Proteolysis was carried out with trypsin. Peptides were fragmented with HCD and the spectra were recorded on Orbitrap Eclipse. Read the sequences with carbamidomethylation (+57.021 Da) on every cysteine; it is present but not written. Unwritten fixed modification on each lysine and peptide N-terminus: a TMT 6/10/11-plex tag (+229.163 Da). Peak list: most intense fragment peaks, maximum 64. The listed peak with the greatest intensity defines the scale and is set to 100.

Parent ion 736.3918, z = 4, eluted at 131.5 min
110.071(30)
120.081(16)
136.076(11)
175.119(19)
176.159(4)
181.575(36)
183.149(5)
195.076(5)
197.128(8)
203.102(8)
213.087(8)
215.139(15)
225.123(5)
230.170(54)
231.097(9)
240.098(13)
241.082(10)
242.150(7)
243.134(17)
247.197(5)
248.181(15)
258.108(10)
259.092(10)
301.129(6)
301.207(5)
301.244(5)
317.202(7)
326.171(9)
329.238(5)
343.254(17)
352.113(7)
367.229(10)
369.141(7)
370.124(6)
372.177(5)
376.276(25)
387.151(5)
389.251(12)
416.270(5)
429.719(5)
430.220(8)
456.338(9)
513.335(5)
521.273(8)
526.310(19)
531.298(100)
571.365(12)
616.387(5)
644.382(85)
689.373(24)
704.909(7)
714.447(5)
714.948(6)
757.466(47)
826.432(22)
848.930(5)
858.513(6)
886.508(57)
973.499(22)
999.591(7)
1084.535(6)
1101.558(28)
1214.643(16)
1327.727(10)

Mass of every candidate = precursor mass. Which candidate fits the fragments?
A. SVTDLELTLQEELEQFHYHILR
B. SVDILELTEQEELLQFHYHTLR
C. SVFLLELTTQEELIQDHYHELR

B, SVDILELTEQEELLQFHYHTLR.

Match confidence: firm
Labelled peaks: 110.071 (H immonium), 120.081 (F immonium), 136.076 (Y immonium), 175.119 (y1+), 197.128 (int(LT-H2O)), 203.102 (int(TE-CO)), 213.087 (int(TE-H2O)), 215.139 (int(LT)), 225.123 (int(LE-H2O)), 230.170 (tag ion), 231.097 (int(TE)), 240.098 (int(EQ-H2O)), 241.082 (int(EE-H2O)), 242.150 (int(LQ)), 243.134 (int(LE)), 258.108 (int(EQ)), 259.092 (int(EE)), 301.129 (int(HY)), 317.202 (b1+), 369.141 (int(EQE-H2O)), 372.177 (int(EEL)), 387.151 (int(EQE)), 389.251 (y3+), 416.270 (b2+), 526.310 (y4+), 531.298 (b3+), 616.387 (a4+), 644.382 (b4+), 689.373 (y5+), 757.466 (b5+), 826.432 (y6+), 848.930 (y13-NH3++), 858.513 (a6+), 886.508 (b6+), 973.499 (y7+), 999.591 (b7+), 1084.535 (y8-NH3+), 1101.558 (y8+), 1214.643 (y9+), 1327.727 (y10+)